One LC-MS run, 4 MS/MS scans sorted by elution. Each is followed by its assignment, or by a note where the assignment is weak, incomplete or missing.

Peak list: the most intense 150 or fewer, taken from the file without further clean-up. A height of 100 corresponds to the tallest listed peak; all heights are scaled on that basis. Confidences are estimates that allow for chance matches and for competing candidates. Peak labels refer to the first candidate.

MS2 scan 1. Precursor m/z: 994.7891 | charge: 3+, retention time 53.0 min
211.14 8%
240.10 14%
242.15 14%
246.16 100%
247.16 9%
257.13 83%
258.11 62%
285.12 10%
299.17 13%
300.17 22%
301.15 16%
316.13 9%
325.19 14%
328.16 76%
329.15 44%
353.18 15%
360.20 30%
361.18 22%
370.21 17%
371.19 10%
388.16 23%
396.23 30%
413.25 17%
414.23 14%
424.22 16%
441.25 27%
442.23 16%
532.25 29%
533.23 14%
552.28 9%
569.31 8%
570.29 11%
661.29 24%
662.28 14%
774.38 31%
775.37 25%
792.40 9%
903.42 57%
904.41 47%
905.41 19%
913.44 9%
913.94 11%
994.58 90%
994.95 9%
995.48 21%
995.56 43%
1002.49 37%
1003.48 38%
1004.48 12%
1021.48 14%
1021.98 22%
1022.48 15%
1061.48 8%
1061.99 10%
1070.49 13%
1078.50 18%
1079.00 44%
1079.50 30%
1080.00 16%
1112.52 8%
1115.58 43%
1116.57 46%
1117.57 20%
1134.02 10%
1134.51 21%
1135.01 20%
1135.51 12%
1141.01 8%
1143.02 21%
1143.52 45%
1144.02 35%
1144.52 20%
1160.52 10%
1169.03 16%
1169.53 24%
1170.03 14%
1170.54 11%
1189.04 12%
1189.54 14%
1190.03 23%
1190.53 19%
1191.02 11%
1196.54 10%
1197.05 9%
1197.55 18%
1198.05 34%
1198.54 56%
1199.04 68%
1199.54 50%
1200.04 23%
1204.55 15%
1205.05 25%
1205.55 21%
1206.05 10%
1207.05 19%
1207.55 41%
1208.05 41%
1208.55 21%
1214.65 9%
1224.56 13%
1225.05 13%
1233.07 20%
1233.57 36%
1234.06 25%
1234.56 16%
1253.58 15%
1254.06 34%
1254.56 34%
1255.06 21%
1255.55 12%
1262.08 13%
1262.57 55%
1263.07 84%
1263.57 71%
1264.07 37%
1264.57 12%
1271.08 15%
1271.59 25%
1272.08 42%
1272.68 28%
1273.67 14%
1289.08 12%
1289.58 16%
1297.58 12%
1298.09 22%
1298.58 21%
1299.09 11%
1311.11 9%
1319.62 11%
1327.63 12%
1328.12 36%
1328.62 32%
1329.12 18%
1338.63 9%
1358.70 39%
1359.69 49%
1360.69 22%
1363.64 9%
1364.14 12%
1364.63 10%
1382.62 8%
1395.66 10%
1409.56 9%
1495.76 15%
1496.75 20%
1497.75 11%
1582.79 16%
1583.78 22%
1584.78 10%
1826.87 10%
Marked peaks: y2 246.16 | y3 360.20 | y5 532.25 | y6 661.29 | y7 774.38 | y8 903.42 | y9 1002.49 | y10 1115.58 | y11 1214.65 | y13 1358.70 | y14 1495.76 | y15 1582.79 | y17^2 913.44 | y19^2 1021.48 | y20^2 1079.00 | y21^2 1143.52 | y22^2 1207.55 | y24^2 1328.12 | y25^2 1363.64 | b3 257.13 | b4 328.16 | b5 441.25 | b6 569.31 | y20-NH3^2 1070.49 | y21-H2O^2 1134.51 | y22-H2O^2 1198.54 | y23-H2O^2 1262.57 | y24-NH3^2 1319.62 | b3-NH3 240.10 | b5-NH3 424.22 | b6-NH3 552.28 | a4 300.17 | a5 413.25 | internal-LQ 242.15 | internal-QE 258.11 | internal-NAL 299.17 | internal-LQQ 370.21 | y2 13C 247.16 | y17^2 13C 913.94 | y19^2 13C 1021.98 | y19^2 13C2 1022.48 | y20^2 13C 1079.50 | y20^2 13C2 1080.00 | y21-H2O^2 13C 1135.01 | y21-H2O^2 13C2 1135.51 | y21^2 13C 1144.02 | y21^2 13C2 1144.52 | y22-H2O^2 13C 1199.04 | y22-H2O^2 13C2 1199.54 | y22-H2O^2 13C3 1200.04 | y22^2 13C 1208.05 | y22^2 13C2 1208.55 | y23-H2O^2 13C 1263.07 | y23-H2O^2 13C2 1263.57 | y23-H2O^2 13C3 1264.07 | y24^2 13C 1328.62 | y24^2 13C2 1329.12 | y13 13C 1359.69 | y13 13C2 1360.69 | y25^2 13C 1364.14 | y25^2 13C2 1364.63
Likeliest peptide: AANALQQEN(deam)SENESHSGVLVELEGDNAR
How sure: 40%
Competing matches: AAN(deam)ALQQENSENESHSGVLVELEGDNAR (confidence 25%); AANALQ(deam)QENSENESHSGVLVELEGDNAR (confidence 10%); AANALQQENSENESHSGVLVELEGDNAR with an M+1 precursor (confidence 5%)

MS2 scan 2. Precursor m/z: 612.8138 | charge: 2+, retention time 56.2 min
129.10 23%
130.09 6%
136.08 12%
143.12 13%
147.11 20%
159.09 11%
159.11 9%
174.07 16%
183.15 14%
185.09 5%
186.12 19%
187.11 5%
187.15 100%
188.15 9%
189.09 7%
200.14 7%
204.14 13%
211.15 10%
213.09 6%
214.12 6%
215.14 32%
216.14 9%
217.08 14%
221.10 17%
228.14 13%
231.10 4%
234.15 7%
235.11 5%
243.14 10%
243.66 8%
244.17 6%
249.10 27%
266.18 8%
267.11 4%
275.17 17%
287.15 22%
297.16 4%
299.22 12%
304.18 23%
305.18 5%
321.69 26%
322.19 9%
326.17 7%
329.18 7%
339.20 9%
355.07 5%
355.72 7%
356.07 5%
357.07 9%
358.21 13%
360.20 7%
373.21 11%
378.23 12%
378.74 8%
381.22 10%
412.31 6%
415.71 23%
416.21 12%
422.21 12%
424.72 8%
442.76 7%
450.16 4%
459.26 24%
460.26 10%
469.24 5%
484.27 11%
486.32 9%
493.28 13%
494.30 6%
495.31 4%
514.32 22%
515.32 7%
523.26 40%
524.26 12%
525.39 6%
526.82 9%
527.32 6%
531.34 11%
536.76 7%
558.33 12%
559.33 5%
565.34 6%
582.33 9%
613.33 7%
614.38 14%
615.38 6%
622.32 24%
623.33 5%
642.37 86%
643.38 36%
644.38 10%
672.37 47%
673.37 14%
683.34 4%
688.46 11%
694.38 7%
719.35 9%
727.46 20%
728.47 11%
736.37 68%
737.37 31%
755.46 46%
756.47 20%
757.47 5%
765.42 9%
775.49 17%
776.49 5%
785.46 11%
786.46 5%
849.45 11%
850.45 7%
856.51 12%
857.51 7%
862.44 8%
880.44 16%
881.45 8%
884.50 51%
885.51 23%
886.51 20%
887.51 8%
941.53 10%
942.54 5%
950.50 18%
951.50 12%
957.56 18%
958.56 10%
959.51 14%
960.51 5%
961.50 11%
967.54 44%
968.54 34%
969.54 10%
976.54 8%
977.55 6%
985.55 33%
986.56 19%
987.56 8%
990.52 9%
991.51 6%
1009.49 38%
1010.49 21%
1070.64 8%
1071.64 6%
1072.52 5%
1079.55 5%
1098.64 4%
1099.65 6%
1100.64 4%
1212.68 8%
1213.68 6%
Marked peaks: y1 147.11 | y2 234.15 | y3 381.22 | y4 494.30 | y5 565.34 | y6 694.38 | y7 765.42 | y8 880.44 | y9 1009.49 | b2 215.14 | y1-H2O 129.10 | y1-NH3 130.09 | y2-H2O 216.14 | y8-H2O 862.44 | b3-H2O 326.17 | a2 187.15 | a2 13C 188.15 | y8 13C 881.45 | y9 13C 1010.49
Likeliest peptide: TLEDAEALFSK with an M+1 precursor
How sure: 99%
Share of listed intensity explained: 16% | Backbone bonds with an ion: 9 of 10 | Residues the ladder does not order: T1-L2

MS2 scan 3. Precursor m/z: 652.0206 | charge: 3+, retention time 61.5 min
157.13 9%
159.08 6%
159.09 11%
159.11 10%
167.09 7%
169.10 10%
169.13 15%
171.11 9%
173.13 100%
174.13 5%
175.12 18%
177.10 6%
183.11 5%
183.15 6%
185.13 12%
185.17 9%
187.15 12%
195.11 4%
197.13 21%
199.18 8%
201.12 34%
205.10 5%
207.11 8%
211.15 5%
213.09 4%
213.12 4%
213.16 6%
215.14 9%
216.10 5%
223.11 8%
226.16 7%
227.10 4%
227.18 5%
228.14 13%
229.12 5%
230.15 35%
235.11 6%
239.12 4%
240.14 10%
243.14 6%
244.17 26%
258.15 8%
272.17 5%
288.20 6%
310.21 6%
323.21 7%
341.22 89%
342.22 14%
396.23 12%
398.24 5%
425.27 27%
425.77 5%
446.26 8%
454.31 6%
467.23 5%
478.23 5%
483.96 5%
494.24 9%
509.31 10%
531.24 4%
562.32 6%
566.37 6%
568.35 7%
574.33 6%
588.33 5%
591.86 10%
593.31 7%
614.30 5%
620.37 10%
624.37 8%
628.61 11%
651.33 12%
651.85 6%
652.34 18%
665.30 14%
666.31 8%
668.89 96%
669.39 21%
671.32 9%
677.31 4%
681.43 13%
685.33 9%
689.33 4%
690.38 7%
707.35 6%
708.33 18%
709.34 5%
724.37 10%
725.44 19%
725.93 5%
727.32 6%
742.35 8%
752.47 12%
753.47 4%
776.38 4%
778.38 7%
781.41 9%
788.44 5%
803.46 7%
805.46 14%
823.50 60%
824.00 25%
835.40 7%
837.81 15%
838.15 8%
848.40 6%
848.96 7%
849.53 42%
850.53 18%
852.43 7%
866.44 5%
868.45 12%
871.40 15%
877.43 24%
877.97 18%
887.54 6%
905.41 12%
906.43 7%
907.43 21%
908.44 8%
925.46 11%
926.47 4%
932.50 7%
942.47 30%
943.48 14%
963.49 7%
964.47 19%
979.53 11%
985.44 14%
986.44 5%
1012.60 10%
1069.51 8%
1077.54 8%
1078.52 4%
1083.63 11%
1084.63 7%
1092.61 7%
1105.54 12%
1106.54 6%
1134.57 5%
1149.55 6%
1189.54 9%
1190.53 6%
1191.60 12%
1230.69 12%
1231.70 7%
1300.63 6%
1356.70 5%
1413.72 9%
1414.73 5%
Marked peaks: y2 244.17 | y3 341.22 | y3^2 171.11 | y4 454.31 | y5 568.35 | y6 681.43 | y7 752.47 | y8 849.53 | y8^2 425.27 | y10 1083.63 | y11 1230.69 | y15^2 848.96 | b2 258.15 | b6 724.37 | b8 942.47 | b9 1105.54 | y2-H2O 226.16 | y3-H2O 323.21 | b2-H2O 240.14 | a2 230.15 | a9 1077.54 | internal-PALN 396.23 | internal-EVTH 467.23 | internal-PALNL 509.31 | y3 13C 342.22 | y8^2 13C 425.77 | y7 13C 753.47 | y8 13C 850.53 | b8 13C 943.48 | y10 13C 1084.63 | b9 13C 1106.54 | y11 13C 1231.70
Likeliest peptide: (cam)-SIEVTHFAYPALNLPPK
How sure: 55%
Competing matches: SIEVTH(cam)FAYPALNLPPK (confidence 10%)

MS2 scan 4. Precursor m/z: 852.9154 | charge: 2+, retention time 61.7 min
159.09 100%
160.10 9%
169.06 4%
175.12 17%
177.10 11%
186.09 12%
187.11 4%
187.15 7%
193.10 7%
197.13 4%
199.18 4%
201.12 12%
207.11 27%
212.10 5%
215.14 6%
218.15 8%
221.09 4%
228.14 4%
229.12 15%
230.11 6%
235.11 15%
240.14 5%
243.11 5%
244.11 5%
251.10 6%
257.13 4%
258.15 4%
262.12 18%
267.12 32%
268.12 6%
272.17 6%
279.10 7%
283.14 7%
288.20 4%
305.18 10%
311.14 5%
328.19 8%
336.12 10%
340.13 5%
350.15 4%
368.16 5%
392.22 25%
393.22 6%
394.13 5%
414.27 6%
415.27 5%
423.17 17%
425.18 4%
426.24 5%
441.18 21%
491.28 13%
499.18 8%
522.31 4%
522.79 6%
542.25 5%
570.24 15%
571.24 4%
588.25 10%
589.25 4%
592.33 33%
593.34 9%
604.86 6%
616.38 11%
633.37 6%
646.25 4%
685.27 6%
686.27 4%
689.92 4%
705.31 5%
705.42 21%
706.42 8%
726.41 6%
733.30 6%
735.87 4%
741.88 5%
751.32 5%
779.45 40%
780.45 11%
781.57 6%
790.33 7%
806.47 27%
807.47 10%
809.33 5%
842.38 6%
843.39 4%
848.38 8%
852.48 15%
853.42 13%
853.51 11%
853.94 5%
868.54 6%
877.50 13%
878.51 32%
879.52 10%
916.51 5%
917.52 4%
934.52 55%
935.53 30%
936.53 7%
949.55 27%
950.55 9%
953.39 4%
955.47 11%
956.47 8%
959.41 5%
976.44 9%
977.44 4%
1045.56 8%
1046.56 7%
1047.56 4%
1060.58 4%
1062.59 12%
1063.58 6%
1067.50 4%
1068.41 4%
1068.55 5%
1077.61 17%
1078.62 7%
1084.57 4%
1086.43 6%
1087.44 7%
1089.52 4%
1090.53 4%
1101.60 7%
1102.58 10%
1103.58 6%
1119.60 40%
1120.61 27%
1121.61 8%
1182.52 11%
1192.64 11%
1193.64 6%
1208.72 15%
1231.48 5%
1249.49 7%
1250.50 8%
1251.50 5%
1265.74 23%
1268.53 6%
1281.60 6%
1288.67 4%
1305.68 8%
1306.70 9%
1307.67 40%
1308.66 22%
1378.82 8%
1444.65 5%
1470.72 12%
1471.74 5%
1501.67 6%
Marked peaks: y1 175.12 | y2 288.20 | y5 616.38 | y6 779.45 | y7 878.51 | y8 949.55 | y9 1077.61 | y10 1192.64 | y11 1307.67 | y12 1470.72 | y12^2 735.87 | b2 235.11 | y9-NH3 1060.58 | a2 207.11 | internal-YN(deam)D 394.13 | y6 13C 780.45 | y7 13C 879.52 | y8 13C 950.55 | y9 13C 1078.62 | y10 13C 1193.64 | y11 13C 1308.66
Likeliest peptide: SFYN(deam)DQAVYSQLIR
How sure: 90%
Share of listed intensity explained: 21% | Backbone bonds with an ion: 10 of 13 | Residues the ladder does not order: S1-F2, S10-L12

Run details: Protease used: trypsin. Acquisition: HCD on Orbitrap Fusion.